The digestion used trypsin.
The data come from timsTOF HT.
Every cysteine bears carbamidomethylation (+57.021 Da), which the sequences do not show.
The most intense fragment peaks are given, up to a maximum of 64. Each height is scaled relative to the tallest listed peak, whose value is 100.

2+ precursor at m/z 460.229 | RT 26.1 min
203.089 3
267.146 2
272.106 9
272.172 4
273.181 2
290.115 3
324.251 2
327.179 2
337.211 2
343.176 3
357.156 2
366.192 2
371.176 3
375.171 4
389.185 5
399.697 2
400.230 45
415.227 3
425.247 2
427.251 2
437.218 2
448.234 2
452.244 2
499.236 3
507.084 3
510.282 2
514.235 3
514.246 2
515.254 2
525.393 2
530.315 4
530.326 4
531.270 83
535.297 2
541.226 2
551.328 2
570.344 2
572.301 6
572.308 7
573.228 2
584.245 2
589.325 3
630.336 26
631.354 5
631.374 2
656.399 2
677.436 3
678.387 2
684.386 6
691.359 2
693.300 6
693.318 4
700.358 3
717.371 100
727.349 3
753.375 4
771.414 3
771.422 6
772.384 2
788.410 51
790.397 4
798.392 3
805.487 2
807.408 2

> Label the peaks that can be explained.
{"272.172": "y2 +PR", "400.230": "y4 +GA", "531.270": "y5 +M", "630.336": "y6 +V", "717.371": "y7 +S", "788.410": "y8 +A", "290.115": "b3 +MAS", "389.185": "b4 +V", "514.246": "y5-NH3", "272.106": "b3-H2O", "371.176": "b4-H2O", "357.156": "int MGAP", "375.171": "int SVMG"}

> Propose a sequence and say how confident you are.
1) MASVMGAPR - 0.99

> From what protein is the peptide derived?
Serine protease (D1632_04990, A0A3M7LCP5), residues 277 to 285.

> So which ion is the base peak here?
m/z: 717.371 | Ion: y7 | Description: the last 7 residues (SVMGAPR), charge 1+